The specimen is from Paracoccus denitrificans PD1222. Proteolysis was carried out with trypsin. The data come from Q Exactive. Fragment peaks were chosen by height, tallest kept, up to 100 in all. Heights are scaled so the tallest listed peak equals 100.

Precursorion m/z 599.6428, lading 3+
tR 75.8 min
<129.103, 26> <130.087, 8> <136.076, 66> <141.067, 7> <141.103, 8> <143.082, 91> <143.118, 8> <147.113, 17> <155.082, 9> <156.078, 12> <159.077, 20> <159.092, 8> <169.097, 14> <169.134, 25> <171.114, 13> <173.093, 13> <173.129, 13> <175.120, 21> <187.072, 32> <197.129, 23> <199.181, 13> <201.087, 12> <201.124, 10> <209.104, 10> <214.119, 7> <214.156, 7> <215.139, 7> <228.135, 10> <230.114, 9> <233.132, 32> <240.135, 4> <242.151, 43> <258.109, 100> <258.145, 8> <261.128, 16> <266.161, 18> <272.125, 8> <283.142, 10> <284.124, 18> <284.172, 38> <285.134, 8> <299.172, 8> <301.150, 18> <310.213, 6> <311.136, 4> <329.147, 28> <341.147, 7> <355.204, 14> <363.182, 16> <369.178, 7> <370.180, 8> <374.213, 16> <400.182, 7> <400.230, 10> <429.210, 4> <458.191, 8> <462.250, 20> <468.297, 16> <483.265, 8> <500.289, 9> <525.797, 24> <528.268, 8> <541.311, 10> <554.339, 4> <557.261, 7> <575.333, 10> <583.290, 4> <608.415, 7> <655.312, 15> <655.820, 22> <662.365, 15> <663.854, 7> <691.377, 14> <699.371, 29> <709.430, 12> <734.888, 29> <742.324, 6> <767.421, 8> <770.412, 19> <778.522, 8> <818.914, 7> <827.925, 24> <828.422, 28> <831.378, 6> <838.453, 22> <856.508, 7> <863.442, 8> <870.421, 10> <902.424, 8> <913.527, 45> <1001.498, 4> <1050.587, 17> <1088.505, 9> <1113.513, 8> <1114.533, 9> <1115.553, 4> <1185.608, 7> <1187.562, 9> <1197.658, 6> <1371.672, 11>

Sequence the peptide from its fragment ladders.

Precursor neutral mass is 1795.907 Da (m/z 599.6428, charge state 3+).

The y series is read from the C-terminus and starts from water plus a proton (19.018):
y1 147.113: +128.095 = K
y2 284.172: +137.059 = H
y3 355.204: +71.032 = A
y4 468.297: +113.093 = L/I
y ion 709.430: +241.133 = a gap, perhaps L/I + Q
y ion 856.508: +147.078 = F
y ion 913.527: +57.019 = G
y ion 1050.587: +137.060 = H
y ion 1197.658: +147.071 = F
Spacing between the final y ion and MH+: 599.26 = a stretch of undetermined residues

Series: b; read from: N-terminus; start: a proton (1.007):
b2 143.082: +142.075 = perhaps A + A
b3 258.109: +115.027 = D
b4 329.147: +71.038 = A
b5 400.182: +71.035 = A

The complement of y 1197.658 lies 200.08 from b 400.182: a gap, perhaps A + E

Putting the steps together: [gap 142.075]DAA[gap 200.08]FHGF[gap 241.133]LAHK. This is not a full sequence. L = Leu or Ile.

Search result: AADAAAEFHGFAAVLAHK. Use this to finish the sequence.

142.075 = AA (calculated 142.074)
200.08 = AE (calculated 200.080)
241.133 = AAV (calculated 241.143)
Peptide mass: 1795.901 Da (calculated).

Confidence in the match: 0.99
Marked peaks:
y1-18 129.103
y1-17 130.087
b2 143.082
y1 147.113
internal-AAA 214.119
a3 230.114
internal-AAV 242.151
b3 258.109
y2-18 266.161
internal-AAE 272.125
y2 284.172
a4 301.150
b4-18 311.136
b4 329.147
y3 355.204
b5 400.182
y4 468.297
y10^2+ 525.797
y12^2+ 663.854
y13^2+ 699.371
y7 709.430
y14^2+ 734.888
y15^2+ 770.412
y16-18^2+ 818.914
y16^2+ 827.925
y16^2+ isotope 828.422
y8 856.508
y17^2+ 863.442
y9 913.527
y10 1050.587
y11 1197.658
Probable second peptide in the scan: KVDHVLSNSFGFGGTNASLVMGR, 4+, precursor 599.06. Ions: y1 175.120, y3 363.182, y4 462.250, y5 575.333, y6 662.365